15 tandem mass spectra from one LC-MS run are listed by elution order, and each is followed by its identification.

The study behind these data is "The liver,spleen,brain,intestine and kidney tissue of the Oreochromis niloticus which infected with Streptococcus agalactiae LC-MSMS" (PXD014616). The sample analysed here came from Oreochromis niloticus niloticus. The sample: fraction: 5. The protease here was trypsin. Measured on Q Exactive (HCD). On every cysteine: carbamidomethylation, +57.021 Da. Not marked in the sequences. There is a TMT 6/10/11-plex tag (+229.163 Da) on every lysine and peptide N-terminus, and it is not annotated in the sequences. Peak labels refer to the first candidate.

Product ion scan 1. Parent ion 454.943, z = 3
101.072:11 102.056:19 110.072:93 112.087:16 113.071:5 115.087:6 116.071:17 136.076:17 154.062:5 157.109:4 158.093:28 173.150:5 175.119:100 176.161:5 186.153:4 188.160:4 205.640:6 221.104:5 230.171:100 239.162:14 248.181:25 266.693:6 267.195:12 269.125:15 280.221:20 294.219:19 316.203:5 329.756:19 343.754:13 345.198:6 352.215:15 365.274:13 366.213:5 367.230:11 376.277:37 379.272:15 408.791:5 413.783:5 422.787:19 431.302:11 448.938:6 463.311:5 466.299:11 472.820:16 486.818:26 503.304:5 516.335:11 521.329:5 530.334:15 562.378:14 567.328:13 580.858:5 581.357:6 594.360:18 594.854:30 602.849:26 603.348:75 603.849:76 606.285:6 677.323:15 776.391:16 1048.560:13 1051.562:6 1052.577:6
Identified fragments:
y1 +R 175.12
y5 606.29
y6 +A 677.32
y7 +V 776.39
b1++ +K 294.22
b2++ +V 343.75
b3++ +A 379.27
b4++ +S 422.79
b5++ +Q 486.82
b6++ +S 530.33
b7++ +E 594.85
y1-H2O 157.11
y1-NH3 158.09
b4-H2O++ 413.78
b6-H2O++ 521.33
precursor-H2O+++ 448.94
Imm-Q 101.07
Imm-E 102.06
Imm-R-NH3 112.09
intact tag 230.17
Best hit: KVASQSER
Estimated probability: 0.99
Modifications: only the fixed ones
Theoretical neutral mass: 1361.8033 Da
Matched intensity: 40%
Bond coverage: 7 of 7
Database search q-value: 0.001
Organism: Oreochromis niloticus
Order not fixed by the main ion series: none

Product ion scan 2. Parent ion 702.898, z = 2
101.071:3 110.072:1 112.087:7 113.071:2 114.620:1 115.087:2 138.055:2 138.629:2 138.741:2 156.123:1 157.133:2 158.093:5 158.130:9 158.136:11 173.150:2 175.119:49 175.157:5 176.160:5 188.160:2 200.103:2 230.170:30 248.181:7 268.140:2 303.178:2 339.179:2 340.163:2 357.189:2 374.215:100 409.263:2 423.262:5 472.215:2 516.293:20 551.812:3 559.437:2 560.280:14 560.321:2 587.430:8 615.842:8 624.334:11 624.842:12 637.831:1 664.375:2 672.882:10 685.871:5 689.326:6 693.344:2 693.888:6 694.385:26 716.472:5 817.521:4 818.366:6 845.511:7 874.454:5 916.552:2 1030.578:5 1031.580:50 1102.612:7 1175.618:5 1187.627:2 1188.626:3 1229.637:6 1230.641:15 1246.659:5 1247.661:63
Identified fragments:
y1 +R 175.12
y2 +Q 303.18
y3 +A 374.22
y5 +AD 560.28
y6 +E 689.33
y7 +E 818.37
b1 +K 587.43
b2 +E 716.47
b3 +E 845.51
b4 +A 916.55
b5 +D 1031.58
b5++ 516.29
b6 +A 1102.61
b6++ 551.81
b7++ +Q 615.84
y1-NH3 158.09
y3-NH3 357.19
y4-NH3 472.22
a1 559.44
a3 817.52
precursor-H2O++ 693.89
precursor-NH3++ 694.39
int. AQ 200.10
Imm-Q 101.07
Imm-R-NH3 112.09
intact tag 230.17
Best hit: KEEADAQR
Estimated probability: 0.99
Modifications: only the fixed ones
Theoretical neutral mass: 1403.7774 Da
Matched intensity: 63%
Bond coverage: 7 of 7
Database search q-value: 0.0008
Organism: Oreochromis niloticus
Order not fixed by the main ion series: none

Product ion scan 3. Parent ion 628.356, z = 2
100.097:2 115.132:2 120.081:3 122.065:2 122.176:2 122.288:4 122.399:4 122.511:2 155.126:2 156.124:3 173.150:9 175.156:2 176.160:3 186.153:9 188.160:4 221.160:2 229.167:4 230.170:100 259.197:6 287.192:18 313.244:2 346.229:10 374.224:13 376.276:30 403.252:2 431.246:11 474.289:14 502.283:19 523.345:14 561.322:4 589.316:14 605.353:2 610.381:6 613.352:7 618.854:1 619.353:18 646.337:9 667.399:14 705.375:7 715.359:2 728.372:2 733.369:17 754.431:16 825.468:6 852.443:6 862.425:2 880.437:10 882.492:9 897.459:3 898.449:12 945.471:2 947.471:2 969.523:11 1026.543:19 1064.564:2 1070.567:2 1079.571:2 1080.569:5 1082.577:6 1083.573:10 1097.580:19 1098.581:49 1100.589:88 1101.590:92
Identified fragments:
y1 +K 376.28
y2 +F 523.35
y3 +S 610.38
y4 +G 667.40
y5 +S 754.43
y6 +A 825.47
y7 +G 882.49
y8 +S 969.52
b1 +G 287.19
b2 +S 374.22
b3 +G 431.25
b4 +A 502.28
b5 +S 589.32
b6 +G 646.34
b7 +S 733.37
b8 +F 880.44
b7-H2O 715.36
b8-H2O 862.43
a1 259.20
a2 346.23
a3 403.25
a4 474.29
a5 561.32
a7 705.38
a8 852.44
precursor-H2O++ 619.35
Imm-F 120.08
intact tag 230.17
Best hit: GSGASGSFK
Estimated probability: 0.99
Modifications: only the fixed ones
Theoretical neutral mass: 1254.6974 Da
Matched intensity: 51%
Bond coverage: 8 of 8
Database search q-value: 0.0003
Organism: Oreochromis niloticus
Order not fixed by the main ion series: none

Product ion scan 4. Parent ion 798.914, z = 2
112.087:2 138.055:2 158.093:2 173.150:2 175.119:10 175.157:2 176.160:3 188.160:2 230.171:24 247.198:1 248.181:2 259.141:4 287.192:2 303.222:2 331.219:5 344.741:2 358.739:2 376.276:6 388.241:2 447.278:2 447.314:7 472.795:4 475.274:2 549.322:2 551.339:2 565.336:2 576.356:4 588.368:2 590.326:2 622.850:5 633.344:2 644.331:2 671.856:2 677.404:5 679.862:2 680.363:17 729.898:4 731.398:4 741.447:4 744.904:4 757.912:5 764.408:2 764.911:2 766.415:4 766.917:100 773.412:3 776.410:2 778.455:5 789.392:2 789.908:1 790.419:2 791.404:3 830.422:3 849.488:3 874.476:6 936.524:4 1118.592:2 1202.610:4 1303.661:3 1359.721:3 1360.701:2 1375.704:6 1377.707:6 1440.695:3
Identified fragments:
y1 +R 175.12
y6 590.33
b1 +T 331.22
b2 +G 388.24
b3 +S 475.27
b5 +GT 633.34
y1-NH3 158.09
y2-NH3 259.14
y13-CH4SO 1202.61
b7-CH4SO 830.42
b12-H2O 1303.66
a1 303.22
a3 447.28
precursor-CH4SO++ 766.92
precursor-H2O++ 789.91
Imm-R-NH3 112.09
intact tag 230.17
Best hit: TGSGTM(+15.99)NLGGSLTR
Estimated probability: 0.90
Modifications: oxidation on M6
Theoretical neutral mass: 1595.8140 Da
Matched intensity: 51%
Bond coverage: 6 of 13
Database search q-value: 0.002
Organism: Oreochromis niloticus
Order not fixed by the main ion series: G4-T5, M6-L8, G9-T13

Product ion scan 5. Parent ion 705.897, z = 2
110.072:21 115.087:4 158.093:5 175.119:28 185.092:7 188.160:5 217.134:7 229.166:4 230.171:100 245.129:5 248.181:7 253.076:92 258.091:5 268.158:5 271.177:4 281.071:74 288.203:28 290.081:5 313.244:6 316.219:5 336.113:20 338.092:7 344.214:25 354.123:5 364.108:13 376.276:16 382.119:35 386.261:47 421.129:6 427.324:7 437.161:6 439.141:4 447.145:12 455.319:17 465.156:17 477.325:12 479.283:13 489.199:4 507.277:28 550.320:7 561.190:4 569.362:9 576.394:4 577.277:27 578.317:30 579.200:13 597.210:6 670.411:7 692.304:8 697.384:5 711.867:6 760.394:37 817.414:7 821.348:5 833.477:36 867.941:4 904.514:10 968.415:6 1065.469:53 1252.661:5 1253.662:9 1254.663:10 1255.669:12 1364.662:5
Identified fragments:
y1 +K 376.28
y2 +T 477.33
y3 +V 576.39
y5 +PC 833.48
y6 +A 904.51
b1 +N 344.21
b2 +Y 507.28
b3 +A 578.32
a1 316.22
a2 479.28
a3 550.32
precursor-NH3++ 697.38
intact tag 230.17
Best hit: NYAPCVTK
Estimated probability: 0.99
Modifications: only the fixed ones
Theoretical neutral mass: 1409.7743 Da
Matched intensity: 28%
Bond coverage: 6 of 7
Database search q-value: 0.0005
Organism: Oreochromis niloticus
Order not fixed by the main ion series: P4-C5

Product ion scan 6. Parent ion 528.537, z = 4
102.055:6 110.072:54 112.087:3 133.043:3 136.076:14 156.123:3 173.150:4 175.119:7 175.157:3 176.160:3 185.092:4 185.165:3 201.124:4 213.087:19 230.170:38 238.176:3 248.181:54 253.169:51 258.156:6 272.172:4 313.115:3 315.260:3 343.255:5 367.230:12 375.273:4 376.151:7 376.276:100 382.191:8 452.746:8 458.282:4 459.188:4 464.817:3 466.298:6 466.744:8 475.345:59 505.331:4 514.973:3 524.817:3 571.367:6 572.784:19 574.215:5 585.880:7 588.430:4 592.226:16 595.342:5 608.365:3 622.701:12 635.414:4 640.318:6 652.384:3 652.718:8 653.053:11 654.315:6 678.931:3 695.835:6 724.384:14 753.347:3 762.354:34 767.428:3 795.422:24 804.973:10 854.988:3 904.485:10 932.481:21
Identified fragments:
y1 +K 376.28
y2 +V 475.35
y2++ 238.18
y3 +I 588.43
b1 +H 367.23
b2 +V 466.30
b3 +E 595.34
b4 +E 724.38
b5 +A 795.42
b6 +H 932.48
b6++ 466.74
b8++ +PD 572.78
b8+++ 382.19
b9++ +Y 654.32
b11++ +TD 762.35
b10-H2O++ 695.84
b11-H2O++ 753.35
a5 767.43
a6 904.49
int. PD-CO 185.09
int. PD 213.09
int. PDY 376.15
int. PDYTD 592.23
Imm-E 102.06
Imm-H 110.07
Imm-Y 136.08
intact tag 230.17
Best hit: HVEEAHPDYTDIVK
Estimated probability: 0.99
Modifications: only the fixed ones
Theoretical neutral mass: 2110.1101 Da
Matched intensity: 65%
Bond coverage: 11 of 13
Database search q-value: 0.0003
Organism: Oreochromis niloticus
Order not fixed by the main ion series: P7-D8, T10-D11

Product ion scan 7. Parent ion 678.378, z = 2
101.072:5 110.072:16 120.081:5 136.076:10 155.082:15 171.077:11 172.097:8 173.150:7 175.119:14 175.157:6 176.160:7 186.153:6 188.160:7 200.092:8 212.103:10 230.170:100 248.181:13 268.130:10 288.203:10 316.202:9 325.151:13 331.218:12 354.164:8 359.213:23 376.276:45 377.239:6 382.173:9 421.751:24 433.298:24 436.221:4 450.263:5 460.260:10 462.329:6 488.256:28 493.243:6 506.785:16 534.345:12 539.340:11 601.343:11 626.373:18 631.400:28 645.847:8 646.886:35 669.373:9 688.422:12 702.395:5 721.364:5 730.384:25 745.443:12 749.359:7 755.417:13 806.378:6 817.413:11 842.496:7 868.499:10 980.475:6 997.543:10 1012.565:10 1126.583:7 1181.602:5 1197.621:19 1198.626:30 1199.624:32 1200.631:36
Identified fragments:
y1 +K 376.28
y2 +Y 539.34
y3 +S 626.37
y4 +E 755.42
y5 +L 868.50
y6 +E 997.54
b1 +E 359.21
b2 +E 488.26
b3 +L 601.34
b4 +E 730.38
b5 +S 817.41
b6 +Y 980.48
a1 331.22
a2 460.26
precursor-H2O++ 669.37
Imm-Y 136.08
intact tag 230.17
Best hit: EELESYK
Estimated probability: 0.99
Modifications: only the fixed ones
Theoretical neutral mass: 1354.7386 Da
Matched intensity: 38%
Bond coverage: 6 of 6
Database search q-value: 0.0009
Organism: Oreochromis niloticus
Order not fixed by the main ion series: none

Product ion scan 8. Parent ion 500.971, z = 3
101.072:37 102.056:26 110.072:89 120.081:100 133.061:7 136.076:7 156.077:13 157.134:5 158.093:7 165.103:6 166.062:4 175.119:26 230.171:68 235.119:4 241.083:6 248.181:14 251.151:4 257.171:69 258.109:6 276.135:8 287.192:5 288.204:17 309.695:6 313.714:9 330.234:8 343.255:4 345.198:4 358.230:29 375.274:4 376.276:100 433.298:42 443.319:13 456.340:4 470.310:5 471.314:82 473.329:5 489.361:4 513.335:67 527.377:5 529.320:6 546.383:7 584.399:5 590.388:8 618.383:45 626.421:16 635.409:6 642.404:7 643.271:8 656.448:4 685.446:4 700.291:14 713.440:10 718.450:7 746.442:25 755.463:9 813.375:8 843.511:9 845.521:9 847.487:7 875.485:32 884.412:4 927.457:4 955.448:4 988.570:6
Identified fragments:
y1 +K 376.28
y2 +H 513.34
y2++ 257.17
y3 +L 626.42
y3++ 313.71
y4 +E 755.46
b1 +G 287.19
b2 +A 358.23
b3 +L 471.31
b4 +F 618.38
b5 +Q 746.44
b6 +E 875.49
b7 +L 988.57
a2 330.23
a3 443.32
a4 590.39
a5 718.45
a6 847.49
int. LH 251.15
int. QE 258.11
int. FQ 276.14
Imm-Q 101.07
Imm-E 102.06
Imm-H 110.07
Imm-F 120.08
intact tag 230.17
Best hit: GALFQELHK
Estimated probability: 0.99
Modifications: only the fixed ones
Theoretical neutral mass: 1499.8866 Da
Matched intensity: 74%
Bond coverage: 8 of 8
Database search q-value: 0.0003
Organism: Oreochromis niloticus
Order not fixed by the main ion series: none

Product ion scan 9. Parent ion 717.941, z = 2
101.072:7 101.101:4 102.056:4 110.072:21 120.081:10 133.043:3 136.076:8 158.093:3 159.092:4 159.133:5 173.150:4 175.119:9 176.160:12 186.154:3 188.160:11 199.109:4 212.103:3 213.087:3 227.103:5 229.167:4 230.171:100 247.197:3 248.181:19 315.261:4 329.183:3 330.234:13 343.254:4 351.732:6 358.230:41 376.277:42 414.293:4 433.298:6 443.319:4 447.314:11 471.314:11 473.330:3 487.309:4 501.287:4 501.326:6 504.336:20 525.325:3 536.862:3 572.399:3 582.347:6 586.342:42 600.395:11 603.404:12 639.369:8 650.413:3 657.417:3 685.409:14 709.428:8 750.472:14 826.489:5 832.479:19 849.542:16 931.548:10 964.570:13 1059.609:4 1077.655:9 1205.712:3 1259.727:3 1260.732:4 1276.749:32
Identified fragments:
y1 +K 376.28
y2 +Q 504.34
y3 +V 603.40
y4 +F 750.47
y5 +V 849.54
y6 +D 964.57
y7 +I 1077.66
b1 +Q 358.23
b2 +I 471.31
b3 +D 586.34
b4 +V 685.41
b5 +F 832.48
b6 +V 931.55
b7 +Q 1059.61
y2-NH3 487.31
a1 330.23
a2 443.32
a4 657.42
precursor-NH3++ 709.43
Imm-Q 101.07
Imm-F 120.08
intact tag 230.17
Best hit: QIDVFVQK
Estimated probability: 0.99
Modifications: only the fixed ones
Theoretical neutral mass: 1433.8648 Da
Matched intensity: 61%
Bond coverage: 7 of 7
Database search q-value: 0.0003
Organism: Oreochromis niloticus
Order not fixed by the main ion series: none

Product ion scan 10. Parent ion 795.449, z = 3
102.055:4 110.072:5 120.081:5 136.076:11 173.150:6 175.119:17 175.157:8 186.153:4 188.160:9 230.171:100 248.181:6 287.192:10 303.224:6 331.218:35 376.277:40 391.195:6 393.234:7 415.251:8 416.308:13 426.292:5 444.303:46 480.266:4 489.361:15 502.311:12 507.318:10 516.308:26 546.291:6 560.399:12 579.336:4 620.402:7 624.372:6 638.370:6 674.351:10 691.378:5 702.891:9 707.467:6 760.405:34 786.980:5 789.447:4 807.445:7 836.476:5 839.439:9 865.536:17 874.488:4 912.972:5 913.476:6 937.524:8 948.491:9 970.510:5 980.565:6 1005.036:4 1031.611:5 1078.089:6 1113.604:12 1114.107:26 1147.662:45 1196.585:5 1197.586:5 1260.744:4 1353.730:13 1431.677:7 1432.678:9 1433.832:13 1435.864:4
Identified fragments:
y1 +K 376.28
y2 +L 489.36
y3 +A 560.40
y4 +F 707.47
y6 +AS 865.54
y7 +D 980.57
y10 +PFE 1353.73
b1 +G 287.19
b2 +Q 415.25
b3 +M 546.29
b4 +Q 674.35
b5 +K 1031.61
b5++ 516.31
b7++ +PF 638.37
b8++ +E 702.89
b9++ +D 760.41
b11++ +AS 839.44
b12++ +F 912.97
b13++ +A 948.49
b14++ +L 1005.04
precursor-H2O+++ 789.45
Imm-E 102.06
Imm-F 120.08
intact tag 230.17
b12++ 13C 913.48
Best hit: GQMQKPFEDASFALK
Estimated probability: 0.99
Modifications: only the fixed ones
Theoretical neutral mass: 2383.3178 Da
Matched intensity: 48%
Bond coverage: 12 of 14
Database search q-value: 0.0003
Organism: Oreochromis niloticus
Order not fixed by the main ion series: P6-F7, A10-S11

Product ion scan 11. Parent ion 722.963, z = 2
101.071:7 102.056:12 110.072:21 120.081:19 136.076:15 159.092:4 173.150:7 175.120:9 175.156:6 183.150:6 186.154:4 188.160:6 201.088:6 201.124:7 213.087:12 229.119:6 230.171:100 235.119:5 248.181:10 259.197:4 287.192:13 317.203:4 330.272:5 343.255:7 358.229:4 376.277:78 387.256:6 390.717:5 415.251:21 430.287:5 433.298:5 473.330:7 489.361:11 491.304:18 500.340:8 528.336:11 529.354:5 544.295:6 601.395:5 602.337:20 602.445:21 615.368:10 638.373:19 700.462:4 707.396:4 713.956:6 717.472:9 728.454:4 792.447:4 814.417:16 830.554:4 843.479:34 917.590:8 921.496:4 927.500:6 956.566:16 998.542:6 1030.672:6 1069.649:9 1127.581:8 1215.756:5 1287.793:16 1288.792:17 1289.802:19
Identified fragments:
y1 +K 376.28
y2 +I 489.36
y3 +L 602.45
y4 +D 717.47
y5 +L 830.55
y6 +S 917.59
y7 +L 1030.67
b1 +G 287.19
b2 +Q 415.25
b3 +L 528.34
b4 +S 615.37
b5 +L 728.45
b6 +D 843.48
b7 +L 956.57
b8 +I 1069.65
a1 259.20
a2 387.26
a3 500.34
a5 700.46
precursor-H2O++ 713.96
Imm-Q 101.07
intact tag 230.17
Best hit: GQLSLDLIK
Estimated probability: 0.99
Modifications: only the fixed ones
Theoretical neutral mass: 1443.9067 Da
Matched intensity: 51%
Bond coverage: 8 of 8
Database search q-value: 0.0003
Order not fixed by the main ion series: none

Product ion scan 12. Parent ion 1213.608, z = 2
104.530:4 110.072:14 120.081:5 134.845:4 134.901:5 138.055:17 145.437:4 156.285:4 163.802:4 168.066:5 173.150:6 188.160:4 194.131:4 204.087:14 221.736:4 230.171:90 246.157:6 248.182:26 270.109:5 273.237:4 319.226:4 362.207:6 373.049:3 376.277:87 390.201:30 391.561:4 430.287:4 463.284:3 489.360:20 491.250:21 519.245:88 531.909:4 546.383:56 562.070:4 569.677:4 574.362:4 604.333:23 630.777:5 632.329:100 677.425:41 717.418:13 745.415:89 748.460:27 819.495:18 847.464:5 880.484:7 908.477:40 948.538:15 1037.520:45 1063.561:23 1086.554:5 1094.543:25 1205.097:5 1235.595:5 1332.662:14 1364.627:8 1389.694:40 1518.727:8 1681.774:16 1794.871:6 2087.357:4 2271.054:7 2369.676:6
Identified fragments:
y1 +K 376.28
y2 +I 489.36
y3 +G 546.38
y4 +M 677.43
y5 +A 748.46
y6 +A 819.50
y7 +E 948.54
y8 +D 1063.56
y11 +PGD 1332.66
y12 +G 1389.69
y13 +E 1518.73
y14 +Y 1681.77
y15 +L 1794.87
b1 +C 390.20
b2 +E 519.25
b3 +L 632.33
b4 +L 745.42
b5 +Y 908.48
b6 +E 1037.52
b7 +G 1094.54
a1 362.21
a2 491.25
a3 604.33
a4 717.42
a5 880.48
precursor-NH3++ 1205.10
int. PGD 270.11
intact tag 230.17
Best hit: CELLYEGPGDDEAAMGIK
Estimated probability: 0.99
Modifications: only the fixed ones
Theoretical neutral mass: 2425.1911 Da
Matched intensity: 82%
Bond coverage: 15 of 17
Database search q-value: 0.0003
Organism: Oreochromis niloticus
Order not fixed by the main ion series: P8-D10

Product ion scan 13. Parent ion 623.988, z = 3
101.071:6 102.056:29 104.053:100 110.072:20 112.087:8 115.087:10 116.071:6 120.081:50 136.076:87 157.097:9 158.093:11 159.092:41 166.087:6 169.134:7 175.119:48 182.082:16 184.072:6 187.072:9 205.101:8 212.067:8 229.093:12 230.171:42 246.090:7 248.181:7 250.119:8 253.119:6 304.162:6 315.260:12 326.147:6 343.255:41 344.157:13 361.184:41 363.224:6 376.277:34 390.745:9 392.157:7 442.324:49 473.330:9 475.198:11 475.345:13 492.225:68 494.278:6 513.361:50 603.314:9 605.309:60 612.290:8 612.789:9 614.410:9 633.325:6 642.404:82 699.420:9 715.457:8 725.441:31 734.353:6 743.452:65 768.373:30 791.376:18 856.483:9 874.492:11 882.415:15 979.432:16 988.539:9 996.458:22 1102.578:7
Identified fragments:
y1 +R 175.12
y2 +E 304.16
y3 +G 361.18
y4 +M 492.23
y5 +L 605.31
y6 +Y 768.37
y7 +N 882.42
y8 +N 996.46
b1 +I 343.26
b2 +V 442.32
b3 +A 513.36
b4 +E 642.40
b5 +T 743.45
b6 +M 874.49
b7 +N 988.54
b8 +N 1102.58
y1-NH3 158.09
y3-NH3 344.16
y4-NH3 475.20
y8-NH3 979.43
b5-H2O 725.44
b6-H2O 856.48
a1 315.26
a4 614.41
a5 715.46
int. GE 187.07
int. NN 229.09
int. MN 246.09
int. NNY 392.16
Imm-E 102.06
Imm-M 104.05
Imm-R-NH3 112.09
Imm-Y 136.08
intact tag 230.17
Best hit: IVAETMNNYLMGER
Estimated probability: 0.99
Modifications: only the fixed ones
Theoretical neutral mass: 1868.9327 Da
Matched intensity: 74%
Bond coverage: 13 of 13
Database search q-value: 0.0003
Organism: Oreochromis niloticus
Order not fixed by the main ion series: none

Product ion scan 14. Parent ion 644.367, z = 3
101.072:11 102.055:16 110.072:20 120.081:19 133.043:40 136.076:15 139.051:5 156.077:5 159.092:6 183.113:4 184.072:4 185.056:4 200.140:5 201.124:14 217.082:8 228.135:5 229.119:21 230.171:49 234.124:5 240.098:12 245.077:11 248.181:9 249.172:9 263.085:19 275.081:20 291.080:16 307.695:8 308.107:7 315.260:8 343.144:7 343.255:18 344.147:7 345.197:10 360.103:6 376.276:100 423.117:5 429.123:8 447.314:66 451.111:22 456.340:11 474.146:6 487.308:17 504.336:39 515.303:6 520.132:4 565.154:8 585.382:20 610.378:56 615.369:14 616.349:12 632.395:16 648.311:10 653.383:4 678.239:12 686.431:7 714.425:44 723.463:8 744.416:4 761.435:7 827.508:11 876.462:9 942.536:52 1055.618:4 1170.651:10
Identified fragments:
y1 +K 376.28
y2 +Q 504.34
y3 +Q 632.40
y4 +E 761.44
y5 +D 876.46
b1 +I 343.26
b2 +L 456.34
b3 +E 585.38
b4 +E 714.43
b5 +L 827.51
b6 +D 942.54
b7 +L 1055.62
b8 +D 1170.65
y2-NH3 487.31
y3-NH3 615.37
y4-NH3 744.42
a1 315.26
a4 686.43
int. DLD 344.15
Imm-Q 101.07
Imm-E 102.06
intact tag 230.17
Best hit: ILEELDLDEQQK
Estimated probability: 0.99
Modifications: only the fixed ones
Theoretical neutral mass: 1930.0665 Da
Matched intensity: 47%
Bond coverage: 11 of 11
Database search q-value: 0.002
Organism: Oreochromis niloticus
Order not fixed by the main ion series: none

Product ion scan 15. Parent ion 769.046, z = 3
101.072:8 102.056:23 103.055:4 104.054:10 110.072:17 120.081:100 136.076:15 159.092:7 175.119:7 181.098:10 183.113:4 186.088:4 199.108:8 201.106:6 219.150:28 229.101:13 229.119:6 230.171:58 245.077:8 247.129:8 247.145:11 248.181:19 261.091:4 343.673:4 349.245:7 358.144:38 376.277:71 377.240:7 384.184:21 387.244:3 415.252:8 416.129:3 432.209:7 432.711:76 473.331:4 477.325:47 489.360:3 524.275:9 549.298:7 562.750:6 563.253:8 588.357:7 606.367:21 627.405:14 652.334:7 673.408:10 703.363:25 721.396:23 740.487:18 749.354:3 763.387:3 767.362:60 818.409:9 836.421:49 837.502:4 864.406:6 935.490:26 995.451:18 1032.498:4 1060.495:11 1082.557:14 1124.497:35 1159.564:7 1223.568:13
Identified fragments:
y1 +K 376.28
y2 +T 477.33
y3 +E 606.37
y4 +D 721.40
y5 +D 836.42
y6 +V 935.49
y7 +F 1082.56
b1 +F 377.24
b2 +M(+15.99) 524.28
b3 +Q 652.33
b4 +D 767.36
b5 +P 864.41
b6 +M 995.45
b7 +E 1124.50
b8 +V 1223.57
y3-H2O 588.36
y5-H2O 818.41
b4-CH4SO 703.36
b4-H2O 749.35
b7-CH4SO 1060.50
b8-CH4SO 1159.56
a1 349.25
int. PM-CO 201.11
int. VF-CO 219.15
int. PM 229.10
int. EV 229.12
int. DE 245.08
int. VF 247.15
int. ME 261.09
int. PME 358.14
Imm-Q 101.07
Imm-E 102.06
Imm-M 104.05
Imm-F 120.08
intact tag 230.17
Best hit: FM(+15.99)QDPMEVFVDDETK
Estimated probability: 0.99
Modifications: oxidation on M2
Theoretical neutral mass: 2304.1060 Da
Matched intensity: 72%
Bond coverage: 14 of 14
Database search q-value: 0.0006
Organism: Oreochromis niloticus
Order not fixed by the main ion series: none